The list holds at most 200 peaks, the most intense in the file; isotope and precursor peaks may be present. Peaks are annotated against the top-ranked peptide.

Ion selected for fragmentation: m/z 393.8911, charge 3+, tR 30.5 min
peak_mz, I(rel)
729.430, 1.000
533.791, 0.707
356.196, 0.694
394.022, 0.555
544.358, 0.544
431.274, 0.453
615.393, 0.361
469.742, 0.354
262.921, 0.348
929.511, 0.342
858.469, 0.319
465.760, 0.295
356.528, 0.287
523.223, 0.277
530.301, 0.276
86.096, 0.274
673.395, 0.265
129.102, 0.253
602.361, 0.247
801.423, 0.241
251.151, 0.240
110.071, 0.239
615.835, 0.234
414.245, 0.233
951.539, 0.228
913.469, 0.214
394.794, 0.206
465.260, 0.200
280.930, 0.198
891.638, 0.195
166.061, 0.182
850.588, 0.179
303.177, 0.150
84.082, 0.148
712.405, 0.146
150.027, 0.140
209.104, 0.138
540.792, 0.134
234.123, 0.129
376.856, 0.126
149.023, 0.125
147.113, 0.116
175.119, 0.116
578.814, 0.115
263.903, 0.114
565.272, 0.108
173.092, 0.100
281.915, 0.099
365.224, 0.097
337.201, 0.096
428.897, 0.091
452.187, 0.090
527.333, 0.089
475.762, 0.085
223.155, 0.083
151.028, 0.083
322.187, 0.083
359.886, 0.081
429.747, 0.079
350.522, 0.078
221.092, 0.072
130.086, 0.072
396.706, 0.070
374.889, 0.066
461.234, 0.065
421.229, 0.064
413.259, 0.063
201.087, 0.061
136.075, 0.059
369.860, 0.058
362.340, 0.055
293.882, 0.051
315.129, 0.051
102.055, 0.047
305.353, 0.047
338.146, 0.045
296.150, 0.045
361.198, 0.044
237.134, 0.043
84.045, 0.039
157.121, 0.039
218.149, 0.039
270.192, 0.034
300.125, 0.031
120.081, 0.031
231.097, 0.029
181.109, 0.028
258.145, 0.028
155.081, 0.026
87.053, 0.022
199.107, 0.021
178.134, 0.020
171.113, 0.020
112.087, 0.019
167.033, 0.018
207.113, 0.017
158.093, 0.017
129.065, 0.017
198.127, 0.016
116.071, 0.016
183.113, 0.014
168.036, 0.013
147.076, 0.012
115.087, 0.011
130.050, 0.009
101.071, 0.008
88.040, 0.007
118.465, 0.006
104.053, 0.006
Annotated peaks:
729.430	y6
533.791	y9++
356.196	y9+++
544.358	y4
431.274	y3
615.393	y5
929.511	y8
858.469	y7
356.528	y9+++ M+1
86.096	Imm-L/I
129.102	y1-H2O
251.151	b2
110.071	Imm-H
414.245	y3-NH3
465.260	y8++
84.082	Imm-K-NH3
712.405	y6-NH3
209.104	int HA
147.113	y1
565.272	b5
173.092	int AE-CO
365.224	y6++
452.187	int HAEN
527.333	y4-NH3
223.155	a2
322.187	b3
429.747	y7++
130.086	y1-NH3
421.229	y7-NH3++
413.259	y3-H2O
201.087	int AE
315.129	int AEN
102.055	Imm-E
338.146	int HAE
84.045	Imm-E-H2O
270.192	int IR
181.109	int HA-CO
258.145	y2-NH3
112.087	Imm-R-NH3
101.071	Imm-Q
Leading candidate: IHAENAIRQK
Match confidence: 0.99
Molecular formula: C50H86N18O15
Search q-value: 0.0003

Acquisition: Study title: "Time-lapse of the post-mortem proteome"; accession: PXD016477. Sample source (organism): Mus musculus. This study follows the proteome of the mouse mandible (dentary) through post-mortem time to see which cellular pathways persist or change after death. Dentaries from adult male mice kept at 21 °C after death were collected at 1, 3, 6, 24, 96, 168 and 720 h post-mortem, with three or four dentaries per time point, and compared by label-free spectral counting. Dentaries cleaned, crushed, HCl-demineralised; pellet resuspended in ammonium bicarbonate/DTT/urea, trypsin digested; nano-LC C18 120 min gradient on Q Exactive, DDA top-10, label-free spectral counting. Sample conditions: strain: CBB6F1; material: mandible (dentary); genotype: wild type; treatment: post-mortem at 21 °C; time: 24 h post-mortem. The proteins were cleaved with trypsin. Instrument: Q Exactive.